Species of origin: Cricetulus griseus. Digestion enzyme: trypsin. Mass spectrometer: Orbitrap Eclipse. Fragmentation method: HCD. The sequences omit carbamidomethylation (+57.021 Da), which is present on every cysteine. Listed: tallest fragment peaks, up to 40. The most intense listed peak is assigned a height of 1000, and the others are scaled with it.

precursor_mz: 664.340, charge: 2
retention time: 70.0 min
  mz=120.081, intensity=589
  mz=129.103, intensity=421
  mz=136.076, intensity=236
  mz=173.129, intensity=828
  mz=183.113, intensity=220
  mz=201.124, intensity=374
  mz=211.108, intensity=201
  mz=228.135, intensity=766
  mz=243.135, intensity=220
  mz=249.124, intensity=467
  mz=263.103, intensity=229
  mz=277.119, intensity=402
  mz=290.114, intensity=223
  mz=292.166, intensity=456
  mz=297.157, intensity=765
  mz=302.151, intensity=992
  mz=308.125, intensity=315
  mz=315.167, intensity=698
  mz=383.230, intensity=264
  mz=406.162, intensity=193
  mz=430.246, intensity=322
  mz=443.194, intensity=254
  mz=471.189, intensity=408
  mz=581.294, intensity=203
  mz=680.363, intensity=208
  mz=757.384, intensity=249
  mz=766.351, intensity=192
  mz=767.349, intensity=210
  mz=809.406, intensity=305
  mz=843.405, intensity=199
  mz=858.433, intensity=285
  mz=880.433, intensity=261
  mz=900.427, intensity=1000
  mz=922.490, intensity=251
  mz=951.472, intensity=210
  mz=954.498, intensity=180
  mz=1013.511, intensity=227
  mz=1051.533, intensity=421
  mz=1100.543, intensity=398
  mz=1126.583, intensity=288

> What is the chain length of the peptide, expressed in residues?
11 residues.

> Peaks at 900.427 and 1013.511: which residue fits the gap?
The residue matching the gap of 113.084 is leucine or isoleucine (L/I), residue mass 113.084.

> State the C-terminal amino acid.
The residue is tryptophan (W).

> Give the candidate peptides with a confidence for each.
LNSIGSYYKPW
Estimated confidence: 99%

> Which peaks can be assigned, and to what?
900.427 y7+, 302.151 y2+, 173.129 internal SI-CO, 228.135 b2+, 297.157 b3-H2O+, 315.167 b3+, 292.166 internal YK, 471.189 internal GSYY, 1100.543 y9+, 201.124 internal SI, 430.246 y3+, 308.125 internal GSY, 136.076 Imm-Y, 1013.511 y8+, 290.114 internal GSY-H2O, 183.113 internal SI-H2O, 211.108 b2-NH3+, 843.405 y6+

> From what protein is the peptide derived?
Delta(24)-sterol reductase (Dhcr24, A0A8C2N0T1), residues 293 to 303.